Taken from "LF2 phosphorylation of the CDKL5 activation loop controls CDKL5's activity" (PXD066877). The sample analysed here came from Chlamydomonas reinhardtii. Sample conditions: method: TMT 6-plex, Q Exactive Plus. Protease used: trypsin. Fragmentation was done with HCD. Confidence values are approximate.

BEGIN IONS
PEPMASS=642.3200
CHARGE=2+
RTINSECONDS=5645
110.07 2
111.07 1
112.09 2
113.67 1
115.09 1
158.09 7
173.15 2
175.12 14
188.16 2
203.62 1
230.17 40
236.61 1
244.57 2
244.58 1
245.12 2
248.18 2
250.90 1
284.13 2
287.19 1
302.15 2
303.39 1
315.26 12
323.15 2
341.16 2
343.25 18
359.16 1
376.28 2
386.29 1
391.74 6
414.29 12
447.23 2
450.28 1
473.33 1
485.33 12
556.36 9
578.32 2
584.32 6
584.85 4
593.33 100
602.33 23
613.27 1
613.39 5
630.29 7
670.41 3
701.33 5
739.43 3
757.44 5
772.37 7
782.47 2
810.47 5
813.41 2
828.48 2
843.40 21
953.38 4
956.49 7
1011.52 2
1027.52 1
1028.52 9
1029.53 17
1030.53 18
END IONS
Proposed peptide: (tmt)-LAAAGGS(ph)AGGSR (95%)
Mods: a TMT 6/10/11-plex tag on the N-terminus and phosphorylation on S7
Precursor error: +1.6 ppm
Explained intensity: 67%
Bond coverage: 8 of 11
Taxon: Chlamydomonas reinhardtii
Neutral mass: 1282.625 Da
Fragment annotation:
112.09,immonium R-NH3
158.09,y1-NH3
175.12,y1
230.17,whole tag
245.12,y2-NH3
302.15,y3-NH3
315.26,a1
343.25,b1
359.16,y4-NH3
386.29,a2
414.29,b2
447.23,y5
485.33,b3
556.36,b4
593.33,prec-H3PO4^2+
613.39,b5
630.29,y8-H3PO4
670.41,b6
701.33,y9-H3PO4
739.43,b7-H3PO4
772.37,y10-H3PO4
810.47,b8-H3PO4
843.40,y11-H3PO4